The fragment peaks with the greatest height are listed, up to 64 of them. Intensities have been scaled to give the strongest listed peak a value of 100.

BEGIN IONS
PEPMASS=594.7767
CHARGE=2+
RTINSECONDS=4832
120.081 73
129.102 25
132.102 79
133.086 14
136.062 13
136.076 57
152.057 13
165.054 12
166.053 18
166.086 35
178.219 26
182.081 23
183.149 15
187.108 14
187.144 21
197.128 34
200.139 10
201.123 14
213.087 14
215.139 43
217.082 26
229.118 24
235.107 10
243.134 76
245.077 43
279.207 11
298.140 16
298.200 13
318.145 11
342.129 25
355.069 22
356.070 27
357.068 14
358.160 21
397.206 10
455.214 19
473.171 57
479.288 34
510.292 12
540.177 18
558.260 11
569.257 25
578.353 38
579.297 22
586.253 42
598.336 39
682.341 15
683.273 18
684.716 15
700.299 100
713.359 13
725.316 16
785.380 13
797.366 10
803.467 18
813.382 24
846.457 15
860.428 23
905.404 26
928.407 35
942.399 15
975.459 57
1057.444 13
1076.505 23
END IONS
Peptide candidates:
1) MPDEINIDEL - high
Mods: none | Calculated monoisotopic mass: 1187.5380 Da | Precursor error: +0.7 ppm | Matched intensity: 34% | Bonds covered: 6 of 9 | Protein's organism: Homo sapiens | Neutral mass: 1187.539 Da | Stretches of unproven order: M1-E4
Peak labels: 132.102: y1; 243.134: y2-18; 342.129: internal PDE; 358.160: y3-18; 455.214: internal PDEI; 473.171: b4; 558.260: a5; 569.257: internal PDEIN; 586.253: b5; 682.341: internal PDEINI; 683.273: b6-17; 700.299: b6; 813.382: b7; 928.407: b8; 1057.444: b9

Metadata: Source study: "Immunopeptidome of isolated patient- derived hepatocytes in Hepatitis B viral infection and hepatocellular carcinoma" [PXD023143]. The sample material stems from Homo sapiens. Sample conditions: extract: HLA-I bound peptides (immunoprecipitation). Data were acquired on peptides that had not been treated with a protease. Which instrument and fragmentation? Orbitrap Fusion Lumos and HCD.